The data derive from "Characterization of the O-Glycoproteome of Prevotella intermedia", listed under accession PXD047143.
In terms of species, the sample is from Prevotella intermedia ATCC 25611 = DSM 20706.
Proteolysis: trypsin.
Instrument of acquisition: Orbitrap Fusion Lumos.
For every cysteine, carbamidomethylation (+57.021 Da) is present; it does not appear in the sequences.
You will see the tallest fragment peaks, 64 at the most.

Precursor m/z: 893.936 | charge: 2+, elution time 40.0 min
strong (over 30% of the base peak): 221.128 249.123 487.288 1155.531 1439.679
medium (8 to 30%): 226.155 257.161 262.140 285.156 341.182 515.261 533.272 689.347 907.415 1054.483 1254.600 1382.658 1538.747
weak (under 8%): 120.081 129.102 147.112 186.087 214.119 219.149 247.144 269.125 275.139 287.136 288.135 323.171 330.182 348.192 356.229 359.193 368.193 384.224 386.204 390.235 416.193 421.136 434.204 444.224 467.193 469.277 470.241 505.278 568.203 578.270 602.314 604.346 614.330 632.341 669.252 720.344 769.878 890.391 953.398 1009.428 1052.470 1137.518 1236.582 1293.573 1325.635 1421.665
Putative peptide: TFVGGAVTFW[+31.9898]SDPKDK
Confidence: strong
Calculated mass: 1785.8574 Da; Share of listed intensity explained: 89%; Measured neutral mass: 1785.857 Da; Order not shown by the fragments: T1-F2
Assignments:
120.081	imm F
129.102	y1-H2O
147.112	y1
186.087	int GGA
214.119	int VGG
219.149	int FV-CO
221.128	a2
226.155	int PK
247.144	int FV
249.123	b2
262.140	y2
285.156	int VGGA
330.182	b3-H2O
341.182	int DPK
348.192	b3
390.235	y3
421.136	int W[+31.9898]SD
444.224	b5-H2O
467.193	int TFW[+31.9898]
469.277	y4-H2O
487.288	y4
505.278	a6
515.261	b6-H2O
533.272	b6
568.203	int FW[+31.9898]SD
578.270	y9^2+
602.314	y5
604.346	a7
614.330	b7-H2O
632.341	b7
689.347	y6
720.344	y13^2+
769.878	y14^2+
890.391	y7-NH3
907.415	y7
1054.483	y8
1137.518	y9-H2O
1155.531	y9
1236.582	y10-H2O
1254.600	y10
1325.635	y11
1382.658	y12
1421.665	y13-H2O
1439.679	y13
1538.747	y14